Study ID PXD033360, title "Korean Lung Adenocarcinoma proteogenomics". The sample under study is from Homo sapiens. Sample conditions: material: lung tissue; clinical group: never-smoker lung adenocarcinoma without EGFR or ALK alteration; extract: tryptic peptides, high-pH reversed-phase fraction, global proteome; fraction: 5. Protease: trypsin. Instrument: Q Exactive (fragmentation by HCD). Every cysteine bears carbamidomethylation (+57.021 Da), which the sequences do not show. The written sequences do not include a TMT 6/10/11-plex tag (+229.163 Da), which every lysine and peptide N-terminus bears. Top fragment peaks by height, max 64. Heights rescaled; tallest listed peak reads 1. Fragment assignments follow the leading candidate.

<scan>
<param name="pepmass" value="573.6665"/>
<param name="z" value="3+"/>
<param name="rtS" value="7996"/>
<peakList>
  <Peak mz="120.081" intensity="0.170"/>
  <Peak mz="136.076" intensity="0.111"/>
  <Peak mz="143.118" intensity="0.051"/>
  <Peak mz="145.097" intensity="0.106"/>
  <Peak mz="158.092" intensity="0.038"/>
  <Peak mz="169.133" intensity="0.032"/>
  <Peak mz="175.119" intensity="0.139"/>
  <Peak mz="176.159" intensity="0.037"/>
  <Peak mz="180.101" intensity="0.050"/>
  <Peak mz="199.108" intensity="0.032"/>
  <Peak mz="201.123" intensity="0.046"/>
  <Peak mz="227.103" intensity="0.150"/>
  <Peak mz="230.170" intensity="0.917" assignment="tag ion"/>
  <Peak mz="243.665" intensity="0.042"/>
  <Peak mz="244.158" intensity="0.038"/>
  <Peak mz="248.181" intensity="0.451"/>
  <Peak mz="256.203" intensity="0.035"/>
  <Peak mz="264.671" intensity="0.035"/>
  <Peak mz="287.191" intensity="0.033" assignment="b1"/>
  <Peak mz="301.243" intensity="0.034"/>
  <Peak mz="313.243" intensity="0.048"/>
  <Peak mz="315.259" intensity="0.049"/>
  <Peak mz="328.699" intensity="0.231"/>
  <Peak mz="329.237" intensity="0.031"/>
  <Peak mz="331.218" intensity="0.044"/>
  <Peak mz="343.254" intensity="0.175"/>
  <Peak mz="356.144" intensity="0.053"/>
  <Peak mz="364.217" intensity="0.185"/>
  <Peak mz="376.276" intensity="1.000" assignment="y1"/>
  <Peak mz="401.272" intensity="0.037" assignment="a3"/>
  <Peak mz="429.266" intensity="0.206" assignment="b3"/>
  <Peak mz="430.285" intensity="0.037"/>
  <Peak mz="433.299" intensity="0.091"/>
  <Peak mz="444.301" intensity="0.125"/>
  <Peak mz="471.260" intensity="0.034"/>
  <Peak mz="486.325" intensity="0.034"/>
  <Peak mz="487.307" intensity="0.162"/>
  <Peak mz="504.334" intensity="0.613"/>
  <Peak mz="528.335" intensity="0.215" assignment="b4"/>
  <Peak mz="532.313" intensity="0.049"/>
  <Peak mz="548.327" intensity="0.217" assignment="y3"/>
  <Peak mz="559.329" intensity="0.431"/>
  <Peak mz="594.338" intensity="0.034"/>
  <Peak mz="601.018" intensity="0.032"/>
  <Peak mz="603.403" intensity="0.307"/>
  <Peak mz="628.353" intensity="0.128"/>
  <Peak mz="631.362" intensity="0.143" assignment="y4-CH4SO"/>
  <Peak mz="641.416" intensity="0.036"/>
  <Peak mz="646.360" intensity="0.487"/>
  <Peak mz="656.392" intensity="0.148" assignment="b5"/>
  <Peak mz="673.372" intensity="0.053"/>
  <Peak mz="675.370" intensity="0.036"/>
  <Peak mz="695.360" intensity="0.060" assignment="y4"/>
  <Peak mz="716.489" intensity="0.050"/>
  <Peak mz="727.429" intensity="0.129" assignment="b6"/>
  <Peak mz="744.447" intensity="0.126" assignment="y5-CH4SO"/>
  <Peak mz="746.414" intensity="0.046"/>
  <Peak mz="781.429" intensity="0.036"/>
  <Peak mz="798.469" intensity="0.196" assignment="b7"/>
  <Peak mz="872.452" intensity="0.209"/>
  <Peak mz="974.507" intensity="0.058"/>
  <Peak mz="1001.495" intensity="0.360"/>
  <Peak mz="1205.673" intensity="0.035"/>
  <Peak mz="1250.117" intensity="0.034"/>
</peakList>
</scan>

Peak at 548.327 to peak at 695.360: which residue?
The distance between the peaks is 147.033, which fits the residue mass of methionine (M) with oxidation, 147.035.

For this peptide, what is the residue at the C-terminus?
Lysine, symbol K.

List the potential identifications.
GAAVQAAILM[Oxidation]GDK (99%)